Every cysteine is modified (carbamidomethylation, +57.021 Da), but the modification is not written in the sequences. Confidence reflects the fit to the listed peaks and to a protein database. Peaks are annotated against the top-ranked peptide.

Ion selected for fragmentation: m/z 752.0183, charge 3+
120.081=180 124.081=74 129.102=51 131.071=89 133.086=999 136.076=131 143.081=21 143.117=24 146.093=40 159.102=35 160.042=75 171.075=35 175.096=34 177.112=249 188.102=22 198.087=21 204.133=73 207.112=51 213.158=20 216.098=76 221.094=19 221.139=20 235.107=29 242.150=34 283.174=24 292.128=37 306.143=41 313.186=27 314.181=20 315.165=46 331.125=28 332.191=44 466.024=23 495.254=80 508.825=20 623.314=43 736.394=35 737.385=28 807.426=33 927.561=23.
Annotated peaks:
mz,ion
120.081,immonium F
129.102,y1-H2O
136.076,immonium Y
188.102,a2
198.087,b2-H2O
204.133,y2
216.098,b2
306.143,internal SFA
313.186,internal ALQ
314.181,y3-H2O
315.165,y3-NH3
331.125,b3
332.191,y3
495.254,y4
623.314,y5
736.394,y6
807.426,y7
Peptide call: NTDMFGYVDGLSFALQYQGK, 90%
Error: -3.6 ppm; Bond coverage: 8 of 19; Residues whose order the peaks leave open: N1-T2, M4-F13, G19-K20

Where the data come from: The study covers Candida albicans and Proteus mirabilis HI4320. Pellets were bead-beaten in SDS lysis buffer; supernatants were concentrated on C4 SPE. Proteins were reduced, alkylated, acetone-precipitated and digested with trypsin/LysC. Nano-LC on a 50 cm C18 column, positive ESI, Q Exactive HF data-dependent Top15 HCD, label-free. Recorded for this sample: strain: HI4320; medium: KBM cell culture medium; treatment: none (unconditioned medium); time: 5 h. Peptides were generated by digestion with trypsin. The measurements were made on Q Exactive HF.